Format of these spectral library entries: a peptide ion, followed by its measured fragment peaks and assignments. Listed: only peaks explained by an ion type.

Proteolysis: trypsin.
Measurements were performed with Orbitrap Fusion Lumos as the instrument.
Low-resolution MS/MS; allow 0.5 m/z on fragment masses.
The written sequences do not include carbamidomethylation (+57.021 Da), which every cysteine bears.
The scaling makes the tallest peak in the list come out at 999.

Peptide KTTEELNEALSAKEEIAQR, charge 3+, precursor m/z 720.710
- [175.07, 205] (y1)
- [231.03, 228] (b4²⁺)
- [357.13, 193] (y3-NH3)
- [374.09, 274] (y3)
- [437.25, 192] (y7²⁺)
- [448.98, 200] (y12³⁺)
- [473.36, 371] (b8²⁺)
- [487.19, 258] (y4)
- [616.32, 445] (y5)
- [699.25, 269] (b13-H2O²⁺)
- [745.32, 999] (y6)
- [746.27, 197] (y6 isotope)
- [786.69, 275] (y14²⁺)
- [837.80, 228] (b15²⁺)
- [873.35, 539] (y7)
- [874.32, 296] (y7 isotope)
Estimated probability: 0.99